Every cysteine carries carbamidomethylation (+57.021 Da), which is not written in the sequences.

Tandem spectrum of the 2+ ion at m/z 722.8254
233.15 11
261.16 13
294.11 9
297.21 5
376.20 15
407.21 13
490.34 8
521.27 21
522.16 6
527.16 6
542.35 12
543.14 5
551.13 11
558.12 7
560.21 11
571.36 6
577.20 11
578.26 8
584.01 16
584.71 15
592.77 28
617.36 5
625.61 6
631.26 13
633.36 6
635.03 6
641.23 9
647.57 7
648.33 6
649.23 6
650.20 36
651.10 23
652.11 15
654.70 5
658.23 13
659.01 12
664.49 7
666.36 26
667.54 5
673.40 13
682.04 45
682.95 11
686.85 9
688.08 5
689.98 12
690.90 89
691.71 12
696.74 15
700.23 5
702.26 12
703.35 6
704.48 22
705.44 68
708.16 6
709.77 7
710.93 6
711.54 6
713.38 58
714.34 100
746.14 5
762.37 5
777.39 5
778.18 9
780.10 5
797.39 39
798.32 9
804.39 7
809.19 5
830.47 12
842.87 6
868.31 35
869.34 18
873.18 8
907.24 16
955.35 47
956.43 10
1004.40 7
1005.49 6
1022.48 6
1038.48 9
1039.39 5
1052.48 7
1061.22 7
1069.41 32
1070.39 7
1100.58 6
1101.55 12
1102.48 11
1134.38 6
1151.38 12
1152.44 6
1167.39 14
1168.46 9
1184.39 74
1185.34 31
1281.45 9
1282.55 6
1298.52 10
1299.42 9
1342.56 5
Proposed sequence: LFDNSAM(+15.99)ENLM(+15.99)K, 99%
Modifications: oxidation on M7 and oxidation on M11
Monoisotopic mass: 1443.6374 Da
Explained intensity: 47%
Bonds covered: 11 of 11
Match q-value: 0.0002
Protein match: N-acyl-aliphatic-L-amino acid amidohydrolase (KP509_15G005100, A0A8T2T0R0)
Location: 230-241
Protein's organism: Ceratopteris richardii
Identified fragments: {"1184.39": "y10", "713.38": "p-H2O²⁺", "955.35": "y8", "797.39": "y6", "650.20": "y5", "868.31": "y7", "1069.41": "y9", "1185.34": "y10 M+1", "592.77": "y10²⁺", "666.36": "y11²⁺", "521.27": "y4", "869.34": "y7 M+1", "907.24": "b8-NH3", "376.20": "b3", "1167.39": "y10-NH3", "261.16": "b2", "407.21": "y3", "631.26": "b6-NH3", "1151.38": "b10", "577.20": "b5", "560.21": "b5-NH3", "233.15": "a2", "1298.52": "b11", "956.43": "y8 M+1", "778.18": "b7-NH3", "294.11": "y2", "1168.46": "y10-NH3 M+1", "1299.42": "b11 M+1", "798.32": "y6 M+1", "1038.48": "b9", "1281.45": "b11-NH3", "1052.48": "y9-NH3", "1070.39": "y9 M+1", "1134.38": "b10-NH3", "522.16": "y4 M+1", "1282.55": "b11-NH3 M+1", "1152.44": "b10 M+1", "1039.39": "b9 M+1", "777.39": "b7-H2O"}

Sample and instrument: Biological source: Ceratopteris richardii. enzyme=trypsin. The mass spectrometer used for acquisition was Orbitrap Fusion. The fragment scans are low resolution (about ±0.5 m/z).